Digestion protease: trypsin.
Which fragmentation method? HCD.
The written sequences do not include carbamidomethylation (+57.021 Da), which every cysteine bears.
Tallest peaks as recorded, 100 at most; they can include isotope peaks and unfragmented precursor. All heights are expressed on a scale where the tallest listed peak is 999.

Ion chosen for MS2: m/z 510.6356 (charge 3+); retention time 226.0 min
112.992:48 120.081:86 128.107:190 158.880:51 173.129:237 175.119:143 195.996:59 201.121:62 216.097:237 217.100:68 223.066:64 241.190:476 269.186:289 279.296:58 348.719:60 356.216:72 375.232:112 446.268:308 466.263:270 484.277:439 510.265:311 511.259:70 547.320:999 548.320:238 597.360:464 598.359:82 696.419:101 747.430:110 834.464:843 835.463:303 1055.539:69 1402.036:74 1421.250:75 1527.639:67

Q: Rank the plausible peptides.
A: [+42.0106]-LISQIVSSITASLR, 99%

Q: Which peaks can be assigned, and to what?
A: a1 (128.11) | internal-IS-CO (173.13) | y1 (175.12) | internal-IS (201.12) | internal-SQ (216.10) | internal-SQ 13C (217.10) | a2 (241.19) | b2 (269.19) | b3 (356.22) | y3 (375.23) | y4 (446.27) | b4-H2O (466.26) | b4 (484.28) | y5 (547.32) | y5 13C (548.32) | b5 (597.36) | b5 13C (598.36) | b6 (696.42) | y7 (747.43) | y8 (834.46) | y8 13C (835.46)

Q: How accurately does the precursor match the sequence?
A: Theory gives m/z 510.6348; the error is then +1.6 ppm.